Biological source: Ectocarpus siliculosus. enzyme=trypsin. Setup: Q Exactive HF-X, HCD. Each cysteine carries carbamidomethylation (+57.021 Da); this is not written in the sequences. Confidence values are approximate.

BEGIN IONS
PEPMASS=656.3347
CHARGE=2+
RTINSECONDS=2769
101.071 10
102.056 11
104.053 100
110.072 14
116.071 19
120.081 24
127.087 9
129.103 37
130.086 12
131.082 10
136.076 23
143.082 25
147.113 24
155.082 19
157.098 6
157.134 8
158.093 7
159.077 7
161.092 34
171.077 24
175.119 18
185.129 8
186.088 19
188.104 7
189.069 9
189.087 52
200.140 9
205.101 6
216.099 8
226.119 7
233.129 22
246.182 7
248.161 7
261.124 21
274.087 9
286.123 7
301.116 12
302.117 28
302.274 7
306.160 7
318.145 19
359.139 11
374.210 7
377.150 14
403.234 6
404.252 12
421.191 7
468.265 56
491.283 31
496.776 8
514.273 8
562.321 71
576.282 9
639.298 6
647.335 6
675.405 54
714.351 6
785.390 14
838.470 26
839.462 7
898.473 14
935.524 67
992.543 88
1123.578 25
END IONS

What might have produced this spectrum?
STMGPYIASGTVK (confidence 99%)

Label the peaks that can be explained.
104.053 (imm. M), 127.087 (internal GP-CO), 129.103 (y1-H2O), 130.086 (y1-NH3), 131.082 (internal AS-CO), 136.076 (imm. Y), 147.113 (y1), 155.082 (internal GP), 157.134 (internal IA-CO), 159.077 (internal AS), 161.092 (a2), 171.077 (b2-H2O), 185.129 (internal IA), 189.069 (internal MG), 189.087 (b2), 216.099 (internal ASG), 233.129 (internal PY-CO), 246.182 (y2), 261.124 (internal PY), 286.123 (internal MGP), 302.117 (b3-H2O), 318.145 (internal GPY), 359.139 (b4-H2O), 374.210 (internal PYI), 377.150 (b4), 404.252 (y4), 468.265 (y9++), 491.283 (y5), 496.776 (y10++), 562.321 (y6), 647.335 (precursor-H2O++), 675.405 (y7), 838.470 (y8), 935.524 (y9), 992.543 (y10), 1123.578 (y11)

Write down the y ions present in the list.
y1, y2, y4, y5, y6, y7, y8, y9, y10 and y11.

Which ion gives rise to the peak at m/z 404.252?
The signal at m/z 404.252 is annotated y4: the last 4 residues (GTVK), charge 1+.